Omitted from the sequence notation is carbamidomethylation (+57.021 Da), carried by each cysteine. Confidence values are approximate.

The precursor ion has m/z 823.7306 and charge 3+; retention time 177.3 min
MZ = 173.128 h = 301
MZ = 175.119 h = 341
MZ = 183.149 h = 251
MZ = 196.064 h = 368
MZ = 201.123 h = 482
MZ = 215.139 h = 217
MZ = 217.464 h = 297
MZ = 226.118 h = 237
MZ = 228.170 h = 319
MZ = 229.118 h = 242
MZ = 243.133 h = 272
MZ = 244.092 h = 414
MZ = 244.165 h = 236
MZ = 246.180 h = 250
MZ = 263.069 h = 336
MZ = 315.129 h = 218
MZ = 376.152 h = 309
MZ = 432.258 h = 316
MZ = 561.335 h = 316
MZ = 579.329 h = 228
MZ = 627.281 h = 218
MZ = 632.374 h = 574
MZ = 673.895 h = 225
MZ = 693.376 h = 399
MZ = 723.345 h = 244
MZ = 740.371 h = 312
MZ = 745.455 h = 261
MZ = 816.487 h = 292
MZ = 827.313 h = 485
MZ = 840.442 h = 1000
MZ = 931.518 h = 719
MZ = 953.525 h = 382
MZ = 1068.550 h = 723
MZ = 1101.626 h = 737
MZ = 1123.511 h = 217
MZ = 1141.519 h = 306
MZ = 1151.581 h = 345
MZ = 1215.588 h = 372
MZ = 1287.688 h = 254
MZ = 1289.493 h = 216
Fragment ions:
y(2)	246.18
y(3)	432.26
y(4)	579.33
y(5)	693.38
y(6)	840.44
y(7)	953.53
y(8)	1068.55
y(9)	1215.59
b(2)	228.17
b(10)	1141.52
b(10)-H2O	1123.51
internal LM(ox)D	376.15
What it could be:
* VKPQDQNEDSLM(ox)DIFNFWVK 0.99
Precursor error: +0.7 ppm
Matched intensity: 34%
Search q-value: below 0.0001
Protein: Nucleolar and coiled-body phosphoprotein 1 isoform X2 (nolc1, A0AB32T3A9)
Position in protein: 37-56
Species: Danio rerio
Measured neutral mass: 2468.170 Da
Order taken from the database: V1-K2, P3-S10, V19-K20

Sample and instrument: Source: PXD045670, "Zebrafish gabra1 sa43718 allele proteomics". The sample material stems from Danio rerio. The sample: material: whole brain homogenate. The digestion used trypsin. Data were collected on Q Exactive.